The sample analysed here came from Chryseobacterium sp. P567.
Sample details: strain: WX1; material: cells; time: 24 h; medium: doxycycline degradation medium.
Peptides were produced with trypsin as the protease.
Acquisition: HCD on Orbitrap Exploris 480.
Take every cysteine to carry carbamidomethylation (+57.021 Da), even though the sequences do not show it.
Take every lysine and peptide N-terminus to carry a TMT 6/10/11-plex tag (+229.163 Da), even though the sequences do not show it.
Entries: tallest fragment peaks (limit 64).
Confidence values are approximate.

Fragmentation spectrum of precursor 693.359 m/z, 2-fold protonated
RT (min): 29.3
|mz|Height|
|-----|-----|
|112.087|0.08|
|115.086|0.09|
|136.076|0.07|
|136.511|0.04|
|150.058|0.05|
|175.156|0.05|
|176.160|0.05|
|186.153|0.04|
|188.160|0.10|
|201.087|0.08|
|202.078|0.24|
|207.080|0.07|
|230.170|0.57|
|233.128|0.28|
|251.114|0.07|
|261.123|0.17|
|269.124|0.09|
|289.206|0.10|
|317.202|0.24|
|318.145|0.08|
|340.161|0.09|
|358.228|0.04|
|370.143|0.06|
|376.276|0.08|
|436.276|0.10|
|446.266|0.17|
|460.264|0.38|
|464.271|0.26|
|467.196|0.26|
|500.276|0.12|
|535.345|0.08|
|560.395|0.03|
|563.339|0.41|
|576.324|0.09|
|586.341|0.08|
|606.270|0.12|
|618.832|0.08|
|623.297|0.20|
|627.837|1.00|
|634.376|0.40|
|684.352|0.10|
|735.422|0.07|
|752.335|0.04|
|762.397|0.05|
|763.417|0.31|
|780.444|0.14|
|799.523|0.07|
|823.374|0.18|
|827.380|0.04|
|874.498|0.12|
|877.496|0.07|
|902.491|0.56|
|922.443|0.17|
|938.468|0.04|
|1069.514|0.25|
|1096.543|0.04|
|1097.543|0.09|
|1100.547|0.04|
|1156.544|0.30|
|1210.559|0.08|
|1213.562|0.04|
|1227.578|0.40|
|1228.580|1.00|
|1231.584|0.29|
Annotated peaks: [(112.087, "immonium R-NH3"), (136.076, "immonium Y"), (150.058, "y1+"), (201.087, "internal AE"), (207.080, "y2+"), (230.170, "intact tag"), (233.128, "internal PY-CO"), (261.123, "internal PY"), (289.206, "a1+"), (317.202, "b1+"), (318.145, "internal PYG"), (370.143, "y3+"), (436.276, "a2+"), (460.264, "b6++"), (464.271, "b2+"), (467.196, "y4+"), (500.276, "b7-NH3++"), (535.345, "a3+"), (563.339, "b3+"), (606.270, "y5-NH3+"), (618.832, "b9++"), (623.297, "y5+"), (634.376, "b4+"), (684.352, "parent-H2O++"), (735.422, "a5+"), (752.335, "y6+"), (763.417, "b5+"), (823.374, "y7+"), (902.491, "b6-NH3+"), (922.443, "y8+"), (1069.514, "y9+")]
Peptide call: SFVAERPYGM
Assignment confidence: 99%
Intensity explained: 54% | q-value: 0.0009 | Cleavage: one end was not made by the enzyme | Stretches of unproven order: none